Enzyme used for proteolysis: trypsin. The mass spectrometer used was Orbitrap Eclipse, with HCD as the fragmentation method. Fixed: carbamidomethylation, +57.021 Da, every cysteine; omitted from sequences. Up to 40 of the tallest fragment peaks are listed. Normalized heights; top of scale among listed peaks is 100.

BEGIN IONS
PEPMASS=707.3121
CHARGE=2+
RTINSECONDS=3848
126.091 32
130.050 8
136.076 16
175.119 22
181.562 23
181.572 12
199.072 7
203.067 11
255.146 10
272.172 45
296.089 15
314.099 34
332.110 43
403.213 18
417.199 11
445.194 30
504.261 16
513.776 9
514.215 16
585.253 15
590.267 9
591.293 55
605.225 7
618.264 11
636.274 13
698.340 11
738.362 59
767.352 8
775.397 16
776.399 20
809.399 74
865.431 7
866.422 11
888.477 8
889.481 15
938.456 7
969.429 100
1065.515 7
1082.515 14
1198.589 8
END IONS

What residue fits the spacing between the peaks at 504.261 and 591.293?
Taking the difference yields 87.032, in agreement with serine (S), residue mass 87.032.

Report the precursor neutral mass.
In daltons, 1412.610, from (m/z − 1.00728) × 2.

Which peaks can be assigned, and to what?
y1 +R: 175.119
y2 +P: 272.172
y3 +M: 403.213
y4 +T: 504.261
y5 +S: 591.293
y6 +F: 738.362
y7 +A: 809.399
y8 +C: 969.429
y9 +L: 1082.515
b1 +[Acetyl]-S: 130.050
b3 +SD: 332.110
b4 +L: 445.194
b5 +C: 605.225
y2-NH3: 255.146
y10-H2O++: 590.267
b2-H2O: 199.072
b3-H2O: 314.099
a4: 417.199
int SD: 203.067

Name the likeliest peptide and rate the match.
[Acetyl]-SSDLCAFSTMPR (90%)

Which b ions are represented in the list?
b1, b3, b4 and b5.

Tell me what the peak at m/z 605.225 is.
What appears at m/z 605.225 is b5, namely the first 5 residues (SSDLC), charge 1+.